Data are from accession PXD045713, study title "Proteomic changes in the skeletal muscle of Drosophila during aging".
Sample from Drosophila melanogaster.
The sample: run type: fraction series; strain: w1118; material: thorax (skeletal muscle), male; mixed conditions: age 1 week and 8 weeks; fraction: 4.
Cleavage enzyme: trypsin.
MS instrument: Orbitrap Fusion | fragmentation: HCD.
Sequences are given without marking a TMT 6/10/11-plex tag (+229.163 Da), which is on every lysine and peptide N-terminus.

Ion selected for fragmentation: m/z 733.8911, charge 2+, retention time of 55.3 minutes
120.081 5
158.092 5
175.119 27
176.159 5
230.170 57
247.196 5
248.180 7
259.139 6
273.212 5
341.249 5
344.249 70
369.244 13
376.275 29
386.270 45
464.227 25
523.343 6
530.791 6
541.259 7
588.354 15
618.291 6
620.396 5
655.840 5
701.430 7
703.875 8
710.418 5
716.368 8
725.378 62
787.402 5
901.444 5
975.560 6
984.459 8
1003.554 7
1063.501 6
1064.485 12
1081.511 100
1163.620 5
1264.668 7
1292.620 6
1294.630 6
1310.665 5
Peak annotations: 120.081 -> imm F, 158.092 -> y1-NH3, 175.119 -> y1, 230.170 -> cleaved tag, 259.139 -> y2-NH3, 386.270 -> b1, 464.227 -> y4, 530.791 -> b7 2+, 541.259 -> y9 2+, 618.291 -> int. PPFFE, 710.418 -> b4-NH3, 725.378 -> p-NH3 2+, 975.560 -> a6, 984.459 -> y8, 1003.554 -> b6, 1063.501 -> y9-H2O, 1064.485 -> y9-NH3, 1081.511 -> y9
Candidate: RPPFFEGMTR - 0.99
Mods: only the fixed ones; Theoretical neutral mass: 1465.7703 Da; Precursor error: -1.8 ppm; Share of listed intensity explained: 63%; Backbone bonds with an ion: 5 of 9